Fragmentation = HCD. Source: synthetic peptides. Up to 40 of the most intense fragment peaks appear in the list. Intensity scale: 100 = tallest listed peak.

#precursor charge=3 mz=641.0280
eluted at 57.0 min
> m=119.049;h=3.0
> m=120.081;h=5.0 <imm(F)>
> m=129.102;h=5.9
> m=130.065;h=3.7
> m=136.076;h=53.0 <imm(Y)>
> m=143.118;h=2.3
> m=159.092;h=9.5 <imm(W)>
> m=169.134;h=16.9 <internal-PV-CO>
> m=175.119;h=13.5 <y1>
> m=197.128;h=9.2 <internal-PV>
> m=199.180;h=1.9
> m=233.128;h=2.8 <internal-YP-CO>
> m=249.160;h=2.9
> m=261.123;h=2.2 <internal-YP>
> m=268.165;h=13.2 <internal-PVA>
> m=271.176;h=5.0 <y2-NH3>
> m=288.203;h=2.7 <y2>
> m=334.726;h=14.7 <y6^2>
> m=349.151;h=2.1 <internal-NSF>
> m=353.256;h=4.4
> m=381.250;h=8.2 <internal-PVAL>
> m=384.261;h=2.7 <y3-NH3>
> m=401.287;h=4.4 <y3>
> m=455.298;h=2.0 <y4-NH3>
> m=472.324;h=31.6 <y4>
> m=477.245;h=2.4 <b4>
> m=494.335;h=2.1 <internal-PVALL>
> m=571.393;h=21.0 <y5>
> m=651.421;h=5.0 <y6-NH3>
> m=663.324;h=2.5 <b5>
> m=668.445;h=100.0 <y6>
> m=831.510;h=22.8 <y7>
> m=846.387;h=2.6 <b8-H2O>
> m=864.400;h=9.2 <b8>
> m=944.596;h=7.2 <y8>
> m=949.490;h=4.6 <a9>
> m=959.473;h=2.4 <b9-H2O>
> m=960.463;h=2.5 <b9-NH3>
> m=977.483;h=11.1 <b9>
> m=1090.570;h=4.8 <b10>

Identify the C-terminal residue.
That is arginine (R).

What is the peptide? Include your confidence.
{"KNSFWGSGLLYPVALLR": "99%"}